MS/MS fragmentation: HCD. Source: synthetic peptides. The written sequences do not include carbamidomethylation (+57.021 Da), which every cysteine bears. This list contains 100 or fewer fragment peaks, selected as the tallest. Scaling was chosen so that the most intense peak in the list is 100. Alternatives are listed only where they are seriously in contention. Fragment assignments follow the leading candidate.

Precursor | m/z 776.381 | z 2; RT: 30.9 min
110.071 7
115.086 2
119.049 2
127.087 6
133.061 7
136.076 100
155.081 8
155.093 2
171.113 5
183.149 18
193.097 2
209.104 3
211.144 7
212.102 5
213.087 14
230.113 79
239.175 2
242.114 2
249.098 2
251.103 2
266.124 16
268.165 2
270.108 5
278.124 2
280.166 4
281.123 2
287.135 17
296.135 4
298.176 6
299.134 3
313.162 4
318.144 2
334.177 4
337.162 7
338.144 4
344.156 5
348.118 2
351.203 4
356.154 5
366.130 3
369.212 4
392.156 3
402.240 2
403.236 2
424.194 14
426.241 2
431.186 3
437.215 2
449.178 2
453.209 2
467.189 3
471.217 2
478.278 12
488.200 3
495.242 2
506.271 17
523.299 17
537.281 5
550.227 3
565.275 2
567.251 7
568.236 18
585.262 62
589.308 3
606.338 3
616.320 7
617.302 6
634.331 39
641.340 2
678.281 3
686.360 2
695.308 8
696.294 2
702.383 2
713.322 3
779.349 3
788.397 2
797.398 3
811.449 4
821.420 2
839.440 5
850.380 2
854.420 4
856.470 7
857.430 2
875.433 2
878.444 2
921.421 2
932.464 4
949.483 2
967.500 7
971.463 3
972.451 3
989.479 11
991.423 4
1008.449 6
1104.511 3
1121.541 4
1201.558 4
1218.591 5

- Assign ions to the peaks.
  - 133.061: y1 +N
- 230.113: y2 +P
- 287.135: y3 +G
- 344.156: y4 +G
- 431.186: y5 +S
- 585.262: y7 +PG
- 713.322: y8 +Q
- 850.380: y9 +H
- 921.421: y10 +A
- 1008.449: y11 +S
- 1121.541: y12 +L
- 1218.591: y13 +P
- 171.113: b2 +LG
- 334.177: b3 +Y
- 702.383: b7
- 839.440: b8 +H
- 967.500: b9 +Q
- 212.102: y2-H2O
- 213.087: y2-NH3
- 270.108: y3-NH3
- 567.251: y7-H2O
- 568.236: y7-NH3
- 695.308: y8-H2O
- 696.294: y8-NH3
- 991.423: y11-NH3
- 1104.511: y12-NH3
- 1201.558: y13-NH3
- 949.483: b9-H2O
- 811.449: a8
- 127.087: internal PG-CO
- 155.081: internal PG
- 183.149: internal PL-CO
- 209.104: internal AH
- 211.144: internal PL
- 242.114: internal PGS
- 266.124: internal HQ
- 278.124: internal SAH-H2O
- 280.166: internal PLS-H2O
- 296.135: internal SAH
- 298.176: internal PLS
- 299.134: internal PGSG
- 318.144: internal GYP
- 337.162: internal AHQ
- 356.154: internal PGSGG
- 369.212: internal PLSA
- 424.194: internal SAHQ
- 453.209: internal PGSGGP
- 506.271: internal PLSAH
- 634.331: internal PLSAHQ
- 110.071: Imm-H
- 136.076: Imm-Y

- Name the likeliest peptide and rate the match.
  1. LGYPLSAHQPGSGGPN - very strong